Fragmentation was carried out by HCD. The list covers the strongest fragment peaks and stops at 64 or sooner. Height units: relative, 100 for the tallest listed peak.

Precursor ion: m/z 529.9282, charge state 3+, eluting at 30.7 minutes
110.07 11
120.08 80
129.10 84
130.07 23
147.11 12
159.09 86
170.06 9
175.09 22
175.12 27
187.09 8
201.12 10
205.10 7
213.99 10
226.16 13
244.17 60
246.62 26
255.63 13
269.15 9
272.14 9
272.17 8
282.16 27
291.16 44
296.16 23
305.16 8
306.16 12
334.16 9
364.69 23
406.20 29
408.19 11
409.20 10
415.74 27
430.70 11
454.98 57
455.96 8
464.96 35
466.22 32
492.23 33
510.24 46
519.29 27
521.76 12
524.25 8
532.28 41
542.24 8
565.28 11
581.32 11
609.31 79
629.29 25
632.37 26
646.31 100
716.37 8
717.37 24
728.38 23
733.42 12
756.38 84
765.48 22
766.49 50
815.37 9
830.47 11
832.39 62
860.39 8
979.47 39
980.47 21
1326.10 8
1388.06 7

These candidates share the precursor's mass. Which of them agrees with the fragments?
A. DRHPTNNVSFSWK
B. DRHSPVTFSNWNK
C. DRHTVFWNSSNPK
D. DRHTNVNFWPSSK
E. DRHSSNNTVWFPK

Candidate C. Matched b and y ion counts: 4 for A, 4 for B, 14 for C, 6 for D and 5 for E.

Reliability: secure
Peak labels: immonium H = 110.07; immonium F = 120.08; y1-H2O = 129.10; y1 = 147.11; immonium W = 159.09; internal-TV = 201.12; b3++ = 205.10; y2-H2O = 226.16; y2 = 244.17; b4-H2O++ = 246.62; b4++ = 255.63; b2 = 272.14; b5-H2O++ = 296.16; b5++ = 305.16; internal-FW-CO = 306.16; internal-FW = 334.16; y7-NH3++ = 408.19; b3 = 409.20; b4-H2O = 492.23; b4 = 510.24; parent-NH3+++ = 524.25; y5 = 532.28; a5 = 581.32; b5 = 609.31; y6-NH3 = 629.29; y6 = 646.31; a6 = 728.38; b6 = 756.38; y7-NH3 = 815.37; y7 = 832.39; y8 = 979.47